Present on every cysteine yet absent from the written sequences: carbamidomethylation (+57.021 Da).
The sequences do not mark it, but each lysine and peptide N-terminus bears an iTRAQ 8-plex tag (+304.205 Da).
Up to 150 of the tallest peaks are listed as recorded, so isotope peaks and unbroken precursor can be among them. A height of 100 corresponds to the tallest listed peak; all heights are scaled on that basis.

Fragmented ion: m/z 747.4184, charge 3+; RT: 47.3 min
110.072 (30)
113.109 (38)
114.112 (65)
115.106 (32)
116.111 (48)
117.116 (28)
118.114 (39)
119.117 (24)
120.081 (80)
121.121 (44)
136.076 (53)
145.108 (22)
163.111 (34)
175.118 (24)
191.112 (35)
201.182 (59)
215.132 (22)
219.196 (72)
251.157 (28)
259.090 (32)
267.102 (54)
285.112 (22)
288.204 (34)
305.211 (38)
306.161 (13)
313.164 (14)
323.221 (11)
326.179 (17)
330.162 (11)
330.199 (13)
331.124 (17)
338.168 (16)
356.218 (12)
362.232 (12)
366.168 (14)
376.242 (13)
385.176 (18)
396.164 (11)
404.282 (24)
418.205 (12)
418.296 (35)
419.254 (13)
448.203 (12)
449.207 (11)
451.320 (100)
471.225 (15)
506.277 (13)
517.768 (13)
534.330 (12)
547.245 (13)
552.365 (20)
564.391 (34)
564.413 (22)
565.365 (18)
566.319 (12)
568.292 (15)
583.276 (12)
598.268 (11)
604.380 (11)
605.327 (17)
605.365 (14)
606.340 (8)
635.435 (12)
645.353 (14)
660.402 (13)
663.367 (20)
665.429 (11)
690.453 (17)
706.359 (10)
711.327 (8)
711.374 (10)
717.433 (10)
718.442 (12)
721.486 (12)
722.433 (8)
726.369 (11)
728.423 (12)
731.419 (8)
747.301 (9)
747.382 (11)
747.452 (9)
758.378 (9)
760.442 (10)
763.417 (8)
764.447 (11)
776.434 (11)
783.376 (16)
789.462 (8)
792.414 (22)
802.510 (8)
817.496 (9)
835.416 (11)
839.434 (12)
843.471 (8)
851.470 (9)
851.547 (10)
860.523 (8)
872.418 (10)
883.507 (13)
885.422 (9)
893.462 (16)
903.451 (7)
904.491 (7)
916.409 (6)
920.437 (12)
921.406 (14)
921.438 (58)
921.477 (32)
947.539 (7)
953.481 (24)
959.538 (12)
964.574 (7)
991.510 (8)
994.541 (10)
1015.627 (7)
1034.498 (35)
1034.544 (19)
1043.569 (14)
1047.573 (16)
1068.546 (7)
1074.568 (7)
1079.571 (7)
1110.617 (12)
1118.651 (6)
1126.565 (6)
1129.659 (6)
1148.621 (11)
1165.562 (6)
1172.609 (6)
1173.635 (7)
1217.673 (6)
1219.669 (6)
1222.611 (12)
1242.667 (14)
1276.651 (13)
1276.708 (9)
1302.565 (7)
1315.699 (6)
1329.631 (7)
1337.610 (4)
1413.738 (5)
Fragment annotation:
113.109: tag reporter
114.112: tag reporter
115.106: tag reporter
116.111: tag reporter
117.116: tag reporter
118.114: tag reporter
119.117: tag reporter
121.121: tag reporter
305.211: cleaved tag
362.232: b1
451.320: y1
564.413: y2
635.435: y3
645.353: b4-H2O
660.402: y9^2
663.367: b4
789.462: y11^2
792.414: b5
903.451: b6-H2O
904.491: y13^2
921.438: b6
1034.544: b7
1276.651: b9
What it could be:
1. GATEEEILELESALK (prob. 99%)
Mods: only the fixed ones; Chemical formula: C84[13C]14H166N22[15N]2O34; Theoretical neutral mass: 2239.2409 Da; Mass error: -3.3 ppm; Share of listed intensity explained: 27%; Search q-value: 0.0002

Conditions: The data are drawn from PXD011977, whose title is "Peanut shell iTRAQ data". The specimen is from Arachis hypogaea. Recorded for this sample: run type: fraction series; material: shell; extract: high-pH reversed-phase peptide fraction; itraq channels: mixed treatment conditions. Proteins were proteolysed with trypsin. Analysis was carried out on TripleTOF 5600.